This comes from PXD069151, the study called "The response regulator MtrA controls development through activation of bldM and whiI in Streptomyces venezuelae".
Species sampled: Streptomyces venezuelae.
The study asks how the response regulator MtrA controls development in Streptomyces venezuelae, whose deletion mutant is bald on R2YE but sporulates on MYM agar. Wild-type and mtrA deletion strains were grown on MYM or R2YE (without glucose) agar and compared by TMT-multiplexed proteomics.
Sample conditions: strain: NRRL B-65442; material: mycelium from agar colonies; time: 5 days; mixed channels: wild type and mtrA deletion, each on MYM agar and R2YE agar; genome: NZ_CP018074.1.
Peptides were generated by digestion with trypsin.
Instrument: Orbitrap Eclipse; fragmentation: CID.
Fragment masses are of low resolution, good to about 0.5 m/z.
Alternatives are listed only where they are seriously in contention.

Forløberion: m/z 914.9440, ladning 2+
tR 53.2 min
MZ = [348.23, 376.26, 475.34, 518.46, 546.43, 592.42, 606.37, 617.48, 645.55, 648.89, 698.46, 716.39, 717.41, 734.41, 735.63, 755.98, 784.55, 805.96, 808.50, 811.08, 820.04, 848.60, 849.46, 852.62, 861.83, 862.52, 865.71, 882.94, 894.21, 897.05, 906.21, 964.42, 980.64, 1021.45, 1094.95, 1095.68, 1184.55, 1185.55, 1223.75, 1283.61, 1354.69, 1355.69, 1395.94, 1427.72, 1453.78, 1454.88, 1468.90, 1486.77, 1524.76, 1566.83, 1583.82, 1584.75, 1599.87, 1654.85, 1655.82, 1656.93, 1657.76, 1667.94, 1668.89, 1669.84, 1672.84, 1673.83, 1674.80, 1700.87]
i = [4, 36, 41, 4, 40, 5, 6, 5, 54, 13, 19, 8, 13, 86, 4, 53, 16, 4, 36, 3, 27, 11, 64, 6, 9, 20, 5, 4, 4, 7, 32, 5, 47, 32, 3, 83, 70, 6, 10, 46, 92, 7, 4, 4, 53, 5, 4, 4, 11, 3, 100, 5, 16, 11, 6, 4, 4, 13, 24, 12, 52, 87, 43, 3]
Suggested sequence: (tmtpro)-AVAVYGDDQMNDAR, firm, 99%
Modified residues: a TMTpro tag on the N-terminus
Chemical formula: C70[13C]7H122N20[15N]2O27S
Theoretical neutral mass: 1827.8746 Da
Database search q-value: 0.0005
Neutral mass: 1827.873 Da
Stretches of unproven order: none
Annotated peaks: {"a1": 348.23, "b1": 376.26, "y4": 475.34, "a3": 518.46, "b3": 546.43, "y5": 606.37, "a4": 617.48, "b4": 645.55, "y6-H2O": 716.39, "y6-NH3": 717.41, "y6": 734.41, "b5": 808.50, "b6-NH3": 848.60, "y7": 849.46, "b6": 865.71, "parent-H2O++": 906.21, "y8": 964.42, "b7": 980.64, "y9": 1021.45, "b8": 1095.68, "y10": 1184.55, "y10 isotope": 1185.55, "b9": 1223.75, "y11": 1283.61, "y12": 1354.69, "y12 isotope": 1355.69, "y13": 1453.78, "y13 isotope": 1454.88, "b11": 1468.90, "b12-NH3": 1566.83, "b12": 1583.82, "b12 isotope": 1584.75, "b13": 1654.85, "b13 isotope": 1655.82}